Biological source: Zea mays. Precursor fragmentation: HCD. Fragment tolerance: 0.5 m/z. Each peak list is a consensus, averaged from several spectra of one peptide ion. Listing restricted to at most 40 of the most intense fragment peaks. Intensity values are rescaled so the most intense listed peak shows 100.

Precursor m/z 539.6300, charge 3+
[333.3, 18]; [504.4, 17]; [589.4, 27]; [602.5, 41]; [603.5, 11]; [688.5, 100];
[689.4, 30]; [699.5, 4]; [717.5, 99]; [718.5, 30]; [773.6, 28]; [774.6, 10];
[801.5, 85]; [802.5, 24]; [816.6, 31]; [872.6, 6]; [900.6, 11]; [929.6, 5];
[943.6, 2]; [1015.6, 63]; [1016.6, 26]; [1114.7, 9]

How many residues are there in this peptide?
15 residues.

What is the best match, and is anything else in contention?
DRYPGVLVDVVASAR (prob. 99%)

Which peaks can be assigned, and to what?
y3 at 333.3 | y6 at 602.5 | y7 at 717.5 | y8 at 816.6 | y9 at 929.6 | b5 at 589.4 | b6 at 688.5 | b7 at 801.5 | b8 at 900.6 | b9 at 1015.6 | b10 at 1114.7 | y7-H2O at 699.5 | a4 at 504.4 | a7 at 773.6 | a8 at 872.6 | y6 13C at 603.5 | b6 13C at 689.4 | y7 13C at 718.5 | b7 13C at 802.5 | b9 13C at 1016.6

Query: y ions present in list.
y3, y6, y7, y8 and y9.